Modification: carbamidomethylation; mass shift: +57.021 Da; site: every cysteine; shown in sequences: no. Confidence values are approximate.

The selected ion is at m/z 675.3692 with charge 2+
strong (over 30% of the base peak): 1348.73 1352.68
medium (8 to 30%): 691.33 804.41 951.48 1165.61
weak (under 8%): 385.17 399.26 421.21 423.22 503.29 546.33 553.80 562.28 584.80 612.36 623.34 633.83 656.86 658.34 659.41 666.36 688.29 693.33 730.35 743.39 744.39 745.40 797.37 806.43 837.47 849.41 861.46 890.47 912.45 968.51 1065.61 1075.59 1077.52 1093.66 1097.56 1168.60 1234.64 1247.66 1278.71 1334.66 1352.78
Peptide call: ALK[hydroxyisobutyryl]FLEDSNVK
Confidence in the match: 90%
PTMs: hydroxyisobutyrylation on K3; Protein: Calmin (Clmn, Q8C5W0); Location: 100-110; Order taken from the database: D7-K11
Assigned peaks:
b3	399.26
b4	546.33
y5	562.28
b5	659.41
prec-H2O^2	666.36
y6	691.33
y7	804.41
y8	951.48
y9	1165.61
y10	1278.71

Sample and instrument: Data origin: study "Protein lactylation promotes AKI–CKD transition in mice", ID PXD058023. The material is from Mus musculus. The protease here was trypsin. Note that the instrument was timsTOF Pro. Charge deconvolution was applied to those fragments whose charge was readable.